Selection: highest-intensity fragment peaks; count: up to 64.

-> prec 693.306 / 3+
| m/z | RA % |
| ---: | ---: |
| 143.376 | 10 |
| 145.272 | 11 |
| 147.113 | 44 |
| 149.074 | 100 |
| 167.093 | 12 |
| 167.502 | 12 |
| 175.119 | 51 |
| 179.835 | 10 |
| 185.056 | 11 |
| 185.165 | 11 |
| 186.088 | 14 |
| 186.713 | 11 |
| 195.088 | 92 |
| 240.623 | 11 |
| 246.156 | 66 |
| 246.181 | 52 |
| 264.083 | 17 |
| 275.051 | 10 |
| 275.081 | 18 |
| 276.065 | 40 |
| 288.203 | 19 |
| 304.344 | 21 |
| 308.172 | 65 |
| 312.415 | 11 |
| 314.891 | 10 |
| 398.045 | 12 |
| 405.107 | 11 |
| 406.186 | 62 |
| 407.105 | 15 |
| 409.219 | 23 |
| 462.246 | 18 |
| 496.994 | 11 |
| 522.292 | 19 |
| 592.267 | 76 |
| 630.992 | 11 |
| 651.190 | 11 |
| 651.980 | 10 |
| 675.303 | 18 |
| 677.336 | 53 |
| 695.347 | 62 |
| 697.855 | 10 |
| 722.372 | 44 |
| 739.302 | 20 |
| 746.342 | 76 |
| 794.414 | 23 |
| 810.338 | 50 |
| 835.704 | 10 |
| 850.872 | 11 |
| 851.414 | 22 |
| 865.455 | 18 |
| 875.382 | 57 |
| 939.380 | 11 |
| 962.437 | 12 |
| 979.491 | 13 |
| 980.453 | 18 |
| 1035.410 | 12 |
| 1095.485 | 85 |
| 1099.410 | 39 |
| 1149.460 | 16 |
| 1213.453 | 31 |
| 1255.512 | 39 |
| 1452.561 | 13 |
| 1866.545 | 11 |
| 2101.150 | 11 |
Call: GHLTAGGTVANC(+57.02)EAM(+15.99)WC(+57.02)AR 0.99
Chemical formula: C84H132N28O28S3
Calculated mass: 2076.8928 Da
Share of listed intensity explained: 56%
Peak identities: 167.09 = a2; 175.12 = y1; 186.09 = internal-AN; 195.09 = b2; 246.16 = y2; 275.08 = internal-NC(+57.02); 308.17 = b3; 406.19 = y3; 409.22 = b4; 462.25 = b5-H2O; 592.27 = y4; 675.30 = y5-CH4SO; 677.34 = b8-H2O; 695.35 = b8; 739.30 = y5; 746.34 = y6-CH4SO; 794.41 = b9; 810.34 = y6; 865.46 = b10; 875.38 = y7-CH4SO; 939.38 = y7; 979.49 = b11; 1035.41 = y8-CH4SO; 1099.41 = y8; 1149.46 = y9-CH4SO; 1213.45 = y9
Looks chimeric with: MC(+57.02)DEEAEFEVK (2+, m/z 693.78): 147.11 = y1; 246.18 = y2; 407.11 = b3; 522.29 = y4; 722.37 = y6; 851.41 = y7; 980.45 = y8; 1095.49 = y9; 1255.51 = y10

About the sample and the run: Digested with trypsin. Spectrometer: Q Exactive.